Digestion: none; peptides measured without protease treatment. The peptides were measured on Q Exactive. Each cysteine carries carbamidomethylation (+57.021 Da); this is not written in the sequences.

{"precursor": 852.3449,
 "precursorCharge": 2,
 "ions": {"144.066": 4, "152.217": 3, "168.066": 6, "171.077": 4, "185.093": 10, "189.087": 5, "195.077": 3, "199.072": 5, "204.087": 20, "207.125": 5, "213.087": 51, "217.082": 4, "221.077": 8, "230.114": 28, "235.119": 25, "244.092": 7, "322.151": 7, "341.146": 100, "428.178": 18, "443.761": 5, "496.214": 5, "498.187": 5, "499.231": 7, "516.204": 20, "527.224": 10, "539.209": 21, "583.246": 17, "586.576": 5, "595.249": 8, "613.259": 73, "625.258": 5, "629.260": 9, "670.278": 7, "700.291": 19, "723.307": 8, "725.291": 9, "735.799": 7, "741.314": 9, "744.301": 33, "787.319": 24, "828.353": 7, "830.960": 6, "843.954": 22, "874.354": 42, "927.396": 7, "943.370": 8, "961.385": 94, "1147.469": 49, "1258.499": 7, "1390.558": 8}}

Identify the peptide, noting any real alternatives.
- ESPDQWSSSSPHSASD | very high

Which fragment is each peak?
m/z 185.093: int. SP
m/z 189.087: a2
m/z 199.072: b2-H2O
m/z 207.125: int. PH-CO
m/z 213.087: int. PD
m/z 217.082: b2
m/z 221.077: y2
m/z 235.119: int. PH
m/z 244.092: int. DQ
m/z 322.151: int. SPH
m/z 341.146: int. PDQ
m/z 428.178: int. SPDQ
m/z 516.204: y5
m/z 527.224: int. PDQW
m/z 539.209: b5-H2O
m/z 595.249: y6-H2O
m/z 613.259: y6
m/z 629.260: y12-H2O 2+
m/z 700.291: y7
m/z 725.291: b6-H2O
m/z 735.799: y14-NH3 2+
m/z 744.301: y14 2+
m/z 787.319: y8
m/z 874.354: y9
m/z 943.370: y10-H2O
m/z 961.385: y10
m/z 1147.469: y11
m/z 1258.499: y12-NH3
m/z 1390.558: y13